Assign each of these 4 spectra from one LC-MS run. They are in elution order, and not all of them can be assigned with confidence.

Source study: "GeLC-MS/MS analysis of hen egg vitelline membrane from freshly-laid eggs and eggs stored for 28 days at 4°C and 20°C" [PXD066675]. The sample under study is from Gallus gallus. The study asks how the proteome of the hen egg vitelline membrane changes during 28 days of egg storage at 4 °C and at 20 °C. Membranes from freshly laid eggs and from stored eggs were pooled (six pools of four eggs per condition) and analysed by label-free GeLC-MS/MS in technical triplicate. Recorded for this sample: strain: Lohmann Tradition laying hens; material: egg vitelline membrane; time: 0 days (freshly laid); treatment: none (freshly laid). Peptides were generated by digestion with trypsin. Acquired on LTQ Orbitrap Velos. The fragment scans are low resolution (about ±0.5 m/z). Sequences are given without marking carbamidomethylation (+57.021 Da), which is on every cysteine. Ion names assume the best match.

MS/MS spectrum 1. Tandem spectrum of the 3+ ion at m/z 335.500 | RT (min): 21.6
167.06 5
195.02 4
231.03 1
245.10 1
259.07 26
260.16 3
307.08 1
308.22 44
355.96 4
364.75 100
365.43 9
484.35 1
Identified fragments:
259.07  b2-H2O
364.75  y6++
484.35  y4
Candidates, best first:
* EM[Oxidation]PFHVTK (0.75)

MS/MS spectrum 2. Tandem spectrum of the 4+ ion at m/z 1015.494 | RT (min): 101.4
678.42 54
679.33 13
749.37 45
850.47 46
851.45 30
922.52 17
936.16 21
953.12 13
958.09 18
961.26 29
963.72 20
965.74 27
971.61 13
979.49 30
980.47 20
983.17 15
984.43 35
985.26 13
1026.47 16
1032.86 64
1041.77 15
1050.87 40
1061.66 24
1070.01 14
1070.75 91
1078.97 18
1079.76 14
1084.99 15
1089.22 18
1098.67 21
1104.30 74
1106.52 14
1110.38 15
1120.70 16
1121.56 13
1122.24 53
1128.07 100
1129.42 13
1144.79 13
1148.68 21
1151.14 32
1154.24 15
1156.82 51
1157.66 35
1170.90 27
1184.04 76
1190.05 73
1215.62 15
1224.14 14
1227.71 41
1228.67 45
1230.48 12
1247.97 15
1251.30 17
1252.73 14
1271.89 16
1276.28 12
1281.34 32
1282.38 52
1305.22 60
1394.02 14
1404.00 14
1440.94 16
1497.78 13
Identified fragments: -
Candidates, best first: unknown

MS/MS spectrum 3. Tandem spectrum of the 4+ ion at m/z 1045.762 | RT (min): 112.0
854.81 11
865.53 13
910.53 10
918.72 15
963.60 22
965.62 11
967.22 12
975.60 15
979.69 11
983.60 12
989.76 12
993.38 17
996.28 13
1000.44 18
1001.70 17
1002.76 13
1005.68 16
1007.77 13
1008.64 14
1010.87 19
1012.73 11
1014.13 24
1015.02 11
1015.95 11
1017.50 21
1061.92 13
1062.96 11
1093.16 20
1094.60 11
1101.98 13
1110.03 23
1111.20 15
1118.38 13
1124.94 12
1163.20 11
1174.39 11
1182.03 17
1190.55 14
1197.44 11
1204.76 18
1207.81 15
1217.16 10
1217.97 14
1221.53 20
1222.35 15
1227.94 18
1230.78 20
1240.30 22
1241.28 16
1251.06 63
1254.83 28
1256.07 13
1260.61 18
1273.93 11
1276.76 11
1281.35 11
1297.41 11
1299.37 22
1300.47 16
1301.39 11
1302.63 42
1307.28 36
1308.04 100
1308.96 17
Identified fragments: -
Candidates, best first: none found

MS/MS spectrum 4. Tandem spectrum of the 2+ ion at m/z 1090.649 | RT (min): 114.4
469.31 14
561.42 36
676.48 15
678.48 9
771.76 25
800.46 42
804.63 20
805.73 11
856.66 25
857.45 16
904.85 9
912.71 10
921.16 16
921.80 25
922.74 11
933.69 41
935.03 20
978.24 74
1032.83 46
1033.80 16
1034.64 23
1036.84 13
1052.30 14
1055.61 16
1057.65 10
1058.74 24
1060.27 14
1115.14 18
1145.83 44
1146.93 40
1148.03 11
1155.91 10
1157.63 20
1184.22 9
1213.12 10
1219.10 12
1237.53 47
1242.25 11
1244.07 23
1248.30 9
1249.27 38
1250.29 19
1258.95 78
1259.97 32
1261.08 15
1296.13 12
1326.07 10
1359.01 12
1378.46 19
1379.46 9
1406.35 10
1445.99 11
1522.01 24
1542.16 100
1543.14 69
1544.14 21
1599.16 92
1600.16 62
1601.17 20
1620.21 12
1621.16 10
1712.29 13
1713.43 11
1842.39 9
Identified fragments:
469.31  b4
561.42  y5
676.48  y6
771.76  y14++
804.63  y7
856.66  y16++
904.85  b9-H2O
921.16  y17++
933.69  y8
1032.83  y9
1033.80  y9 isotope
1145.83  y10
1146.93  y10 isotope
1258.95  y11
1259.97  y11 isotope
1359.01  b13-H2O
1542.16  y14
1543.14  y14 isotope
1599.16  y15
1600.16  y15 isotope
1620.21  b15
1621.16  b15 isotope
1712.29  y16
1713.43  y16 isotope
Candidates, best first:
* IIIELGPSVIIVEKDSISVR (0.99)
Modified residues: none; Molecular formula: C99H174N24O30